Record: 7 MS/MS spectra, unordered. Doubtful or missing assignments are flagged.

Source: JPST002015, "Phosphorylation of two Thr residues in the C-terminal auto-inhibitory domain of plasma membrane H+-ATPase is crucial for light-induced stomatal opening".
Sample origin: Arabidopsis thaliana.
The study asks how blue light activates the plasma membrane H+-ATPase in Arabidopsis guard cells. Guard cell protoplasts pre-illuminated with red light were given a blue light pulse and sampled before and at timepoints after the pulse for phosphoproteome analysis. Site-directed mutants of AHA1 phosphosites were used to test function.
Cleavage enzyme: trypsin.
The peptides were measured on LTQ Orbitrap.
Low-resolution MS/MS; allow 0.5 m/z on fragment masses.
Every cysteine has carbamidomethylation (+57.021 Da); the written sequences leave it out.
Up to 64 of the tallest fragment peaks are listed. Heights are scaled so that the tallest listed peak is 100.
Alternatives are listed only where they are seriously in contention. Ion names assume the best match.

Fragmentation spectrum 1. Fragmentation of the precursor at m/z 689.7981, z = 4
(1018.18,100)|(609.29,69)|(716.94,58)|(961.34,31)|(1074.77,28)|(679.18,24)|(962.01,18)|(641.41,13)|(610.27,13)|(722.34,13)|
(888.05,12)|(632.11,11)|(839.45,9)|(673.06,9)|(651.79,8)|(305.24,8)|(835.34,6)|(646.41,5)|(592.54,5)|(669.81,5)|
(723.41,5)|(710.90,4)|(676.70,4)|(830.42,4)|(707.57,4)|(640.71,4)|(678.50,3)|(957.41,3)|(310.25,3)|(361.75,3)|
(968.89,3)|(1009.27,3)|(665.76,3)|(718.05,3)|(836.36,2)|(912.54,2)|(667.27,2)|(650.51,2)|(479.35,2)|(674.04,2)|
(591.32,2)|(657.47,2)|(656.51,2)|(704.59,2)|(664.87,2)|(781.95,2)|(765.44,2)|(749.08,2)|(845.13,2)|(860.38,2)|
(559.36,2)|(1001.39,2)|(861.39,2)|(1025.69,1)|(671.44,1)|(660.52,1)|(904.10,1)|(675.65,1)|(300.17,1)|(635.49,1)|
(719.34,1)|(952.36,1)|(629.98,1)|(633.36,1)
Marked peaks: 310.25: y2, 609.29: y5, 305.24: y5 2+, 722.34: y6, 361.75: y6 2+, 835.34: y7, 839.45: b14 2+, 888.05: b15 2+, 961.34: b16 2+, 641.41: b16 3+, 1018.18: b17 2+, 679.18: b17 3+, 1074.77: b18 2+, 716.94: b18 3+, 591.32: y5-H2O, 912.54: b16-H3PO4 2+, 968.89: b17-H3PO4 2+, 610.27: y5 isotope, 723.41: y6 isotope, 836.36: y7 isotope
Candidate peptides:
* SS[Phospho]DNDSNRYKDEADPFLIPSDYK, long shot
* S[Phospho]SDNDSNRYKDEADPFLIPSDYK, long shot
* SSDNDS[Phospho]NRYKDEADPFLIPSDYK, long shot
* SSDNDSNRY[Phospho]KDEADPFLIPSDYK, long shot

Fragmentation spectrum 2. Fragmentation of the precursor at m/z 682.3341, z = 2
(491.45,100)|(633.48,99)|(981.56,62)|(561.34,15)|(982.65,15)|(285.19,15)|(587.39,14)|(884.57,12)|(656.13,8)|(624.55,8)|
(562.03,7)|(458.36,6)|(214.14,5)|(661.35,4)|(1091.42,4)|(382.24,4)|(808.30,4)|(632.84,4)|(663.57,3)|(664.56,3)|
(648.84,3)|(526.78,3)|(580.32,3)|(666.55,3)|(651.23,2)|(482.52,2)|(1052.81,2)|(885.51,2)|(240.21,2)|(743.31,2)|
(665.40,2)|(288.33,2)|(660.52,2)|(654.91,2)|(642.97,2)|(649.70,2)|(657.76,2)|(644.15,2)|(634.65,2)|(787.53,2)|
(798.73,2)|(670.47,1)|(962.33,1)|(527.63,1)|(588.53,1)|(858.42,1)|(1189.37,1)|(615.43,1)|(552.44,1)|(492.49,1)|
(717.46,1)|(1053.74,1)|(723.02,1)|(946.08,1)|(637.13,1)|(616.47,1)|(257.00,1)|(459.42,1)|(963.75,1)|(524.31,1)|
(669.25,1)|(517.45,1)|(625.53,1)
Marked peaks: 458.36: y4, 587.39: y5, 884.57: y8, 981.56: y9, 491.45: y9 2+, 1052.81: y10, 526.78: y10 2+, 561.34: y11-H3PO4 2+, 214.14: b3-H3PO4, 285.19: b4-H3PO4, 382.24: b5-H3PO4, 580.32: b7-H3PO4, 808.30: b9-H3PO4, 1091.42: b12-H3PO4, 633.48: precursor-H3PO4 2+, 459.42: y4 isotope, 588.53: y5 isotope, 885.51: y8 isotope, 982.65: y9 isotope, 1053.74: y10 isotope
Candidate peptides:
* SGS[Phospho]APPTVEGLLR, likely
* S[Phospho]GSAPPTVEGLLR, long shot

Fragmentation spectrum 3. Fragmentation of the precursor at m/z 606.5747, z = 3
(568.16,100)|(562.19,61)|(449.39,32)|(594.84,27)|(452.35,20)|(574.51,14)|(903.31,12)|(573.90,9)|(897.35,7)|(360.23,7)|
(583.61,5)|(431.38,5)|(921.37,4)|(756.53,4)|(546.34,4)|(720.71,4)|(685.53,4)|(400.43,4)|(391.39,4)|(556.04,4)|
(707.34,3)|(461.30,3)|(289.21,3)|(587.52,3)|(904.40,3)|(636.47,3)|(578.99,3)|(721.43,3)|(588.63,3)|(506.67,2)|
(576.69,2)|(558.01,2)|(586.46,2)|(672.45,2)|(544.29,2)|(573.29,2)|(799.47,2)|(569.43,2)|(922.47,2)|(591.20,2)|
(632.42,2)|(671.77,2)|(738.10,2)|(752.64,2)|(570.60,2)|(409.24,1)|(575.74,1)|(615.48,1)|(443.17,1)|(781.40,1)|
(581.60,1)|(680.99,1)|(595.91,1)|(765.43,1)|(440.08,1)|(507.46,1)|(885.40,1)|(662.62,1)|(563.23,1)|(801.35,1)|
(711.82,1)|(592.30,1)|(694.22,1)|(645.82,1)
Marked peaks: 289.21: y3, 360.23: y4, 431.38: y5, 546.34: y6, 897.35: y9, 449.39: y9 2+, 506.67: y10 2+, 921.37: b8, 903.31: b8-H2O, 452.35: b8-H2O 2+, 573.90: precursor-H3PO4 3+, 904.40: b8-H2O isotope, 922.47: b8 isotope
Candidate peptides:
* ESSDHHLDPS[Phospho]SDAAGGR, likely
* ESSDHHLDPSS[Phospho]DAAGGR, long shot

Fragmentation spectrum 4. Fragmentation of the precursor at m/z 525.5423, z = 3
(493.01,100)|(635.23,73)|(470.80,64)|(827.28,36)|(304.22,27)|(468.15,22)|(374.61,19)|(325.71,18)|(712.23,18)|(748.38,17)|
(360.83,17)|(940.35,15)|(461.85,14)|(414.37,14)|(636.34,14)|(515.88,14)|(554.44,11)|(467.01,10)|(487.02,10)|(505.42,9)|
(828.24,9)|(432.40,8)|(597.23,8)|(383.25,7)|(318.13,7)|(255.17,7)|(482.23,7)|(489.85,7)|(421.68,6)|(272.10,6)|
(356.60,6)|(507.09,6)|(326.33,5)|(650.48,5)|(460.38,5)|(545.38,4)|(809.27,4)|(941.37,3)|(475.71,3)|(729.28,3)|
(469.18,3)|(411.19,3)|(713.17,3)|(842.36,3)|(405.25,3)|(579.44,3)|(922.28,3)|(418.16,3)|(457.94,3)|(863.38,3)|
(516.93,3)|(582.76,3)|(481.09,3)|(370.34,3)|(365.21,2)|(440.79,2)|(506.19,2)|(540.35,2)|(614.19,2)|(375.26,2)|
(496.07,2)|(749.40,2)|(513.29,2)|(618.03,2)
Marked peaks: 468.15: y4, 597.23: y5, 712.23: y6, 356.60: y6 2+, 827.28: y7, 414.37: y7 2+, 940.35: y8, 470.80: y8 2+, 272.10: b2, 635.23: b5, 748.38: b6, 374.61: b6 2+, 863.38: b7, 554.44: b9 2+, 582.76: b10 2+, 729.28: y7-H3PO4, 365.21: y7-H3PO4 2+, 842.36: y8-H3PO4, 421.68: y8-H3PO4 2+, 461.85: y8-H2O 2+, 325.71: b6-H3PO4 2+, 383.25: b7-H3PO4 2+, 440.79: b8-H3PO4 2+, 505.42: b9-H3PO4 2+, 493.01: precursor-H3PO4 3+, 469.18: y4 isotope, 636.34: b5 isotope, 713.17: y6 isotope, 749.40: b6 isotope, 828.24: y7 isotope
Candidate peptides:
* DRS[Phospho]PVLDDEGS[Phospho]PK, near certain
Modifications: phosphorylation on S3 and phosphorylation on S11; Mass error: -0.7 ppm; Backbone bonds with an ion: 7 of 12

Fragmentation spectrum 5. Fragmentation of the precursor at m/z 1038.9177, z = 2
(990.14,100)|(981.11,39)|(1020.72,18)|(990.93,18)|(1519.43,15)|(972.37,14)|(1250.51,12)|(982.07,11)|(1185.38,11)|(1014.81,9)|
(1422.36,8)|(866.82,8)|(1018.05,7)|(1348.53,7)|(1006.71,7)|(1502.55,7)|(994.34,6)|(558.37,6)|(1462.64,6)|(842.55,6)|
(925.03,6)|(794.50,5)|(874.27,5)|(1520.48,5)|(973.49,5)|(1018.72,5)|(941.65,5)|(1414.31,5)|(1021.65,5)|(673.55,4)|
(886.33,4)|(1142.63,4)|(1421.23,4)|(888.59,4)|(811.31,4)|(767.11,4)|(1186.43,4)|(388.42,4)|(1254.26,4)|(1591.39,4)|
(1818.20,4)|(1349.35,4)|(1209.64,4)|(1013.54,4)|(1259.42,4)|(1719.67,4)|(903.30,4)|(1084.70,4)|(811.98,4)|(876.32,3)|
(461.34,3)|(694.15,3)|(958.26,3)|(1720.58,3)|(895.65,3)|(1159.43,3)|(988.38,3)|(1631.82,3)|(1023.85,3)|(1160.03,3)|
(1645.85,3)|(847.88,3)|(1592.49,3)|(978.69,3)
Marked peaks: 388.42: y4, 558.37: y6, 673.55: y7, 903.30: y9, 1185.38: y11, 1348.53: y12, 1462.64: y13, 925.03: y17 2+, 886.33: y9-NH3, 1250.51: y12-H3PO4, 811.31: y16-H3PO4 2+, 874.27: b8-H2O, 1591.39: b15-H3PO4, 1519.43: b13 or y14, 990.14: precursor-H3PO4 2+, 1186.43: y11 isotope, 1349.35: y12 isotope, 1592.49: b15-H3PO4 isotope
Candidate peptides:
* VEEAEGNYS[Phospho]DDDDGLGALK, near certain
Modifications: phosphorylation on S9; Mass error: -0.0 ppm; Backbone bonds with an ion: 8 of 18

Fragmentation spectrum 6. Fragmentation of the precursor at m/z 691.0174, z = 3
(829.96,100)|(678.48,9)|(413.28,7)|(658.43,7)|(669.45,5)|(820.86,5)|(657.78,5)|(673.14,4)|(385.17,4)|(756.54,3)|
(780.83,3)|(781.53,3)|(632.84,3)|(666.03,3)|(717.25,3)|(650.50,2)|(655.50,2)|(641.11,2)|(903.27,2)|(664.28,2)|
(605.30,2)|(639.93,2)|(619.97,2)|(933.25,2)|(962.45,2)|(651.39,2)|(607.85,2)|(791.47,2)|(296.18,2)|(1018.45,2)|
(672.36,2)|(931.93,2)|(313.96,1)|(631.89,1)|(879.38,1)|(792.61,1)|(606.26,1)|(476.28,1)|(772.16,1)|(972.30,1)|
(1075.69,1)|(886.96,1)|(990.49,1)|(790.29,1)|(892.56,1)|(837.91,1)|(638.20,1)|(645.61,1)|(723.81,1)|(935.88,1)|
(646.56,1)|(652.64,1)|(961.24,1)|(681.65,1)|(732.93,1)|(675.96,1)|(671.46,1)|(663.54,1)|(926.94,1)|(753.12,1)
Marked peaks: 669.45: y6, 756.54: y7, 829.96: y15 2+, 413.28: b4, 780.83: y15-H3PO4 2+, 820.86: y15-H2O 2+
Candidate peptides:
* VTLVPPSDS[Phospho]PELSPINTPK, very likely
Modifications: phosphorylation on S9; Mass error: +0.9 ppm; Backbone bonds with an ion: 3 of 18

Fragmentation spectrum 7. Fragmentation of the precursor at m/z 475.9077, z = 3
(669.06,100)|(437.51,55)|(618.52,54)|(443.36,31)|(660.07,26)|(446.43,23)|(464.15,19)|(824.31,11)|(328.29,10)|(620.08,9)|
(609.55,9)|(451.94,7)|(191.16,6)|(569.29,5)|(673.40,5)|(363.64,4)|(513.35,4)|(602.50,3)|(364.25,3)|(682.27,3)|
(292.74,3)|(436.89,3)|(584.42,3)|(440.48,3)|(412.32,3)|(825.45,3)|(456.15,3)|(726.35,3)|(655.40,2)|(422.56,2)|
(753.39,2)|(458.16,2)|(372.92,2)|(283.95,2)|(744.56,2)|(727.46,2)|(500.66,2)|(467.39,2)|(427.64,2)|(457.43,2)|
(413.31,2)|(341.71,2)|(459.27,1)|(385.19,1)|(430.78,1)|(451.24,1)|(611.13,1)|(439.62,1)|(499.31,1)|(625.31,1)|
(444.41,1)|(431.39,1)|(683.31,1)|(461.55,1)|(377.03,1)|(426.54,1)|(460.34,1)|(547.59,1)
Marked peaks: 191.16: y2, 602.50: y6, 673.40: y7, 744.56: y8, 372.92: y8 2+, 451.94: y10 2+, 682.27: b6, 753.39: b7, 824.31: b8, 618.52: b12 2+, 669.06: b13 2+, 446.43: b13 3+, 513.35: b5-H3PO4, 292.74: b6-H3PO4 2+, 609.55: b12-H2O 2+, 620.08: b13-H3PO4 2+, 660.07: b13-H2O 2+, 328.29: b7-H3PO4 2+ or y7-H2O 2+, 443.36: precursor-H3PO4 3+, 683.31: b6 isotope, 825.45: b8 isotope
Candidate peptides:
* S[Phospho]RLSSAAAKPSVTA, toss-up
* SRLS[Phospho]SAAAKPSVTA, long shot
* SRLSS[Phospho]AAAKPSVTA, long shot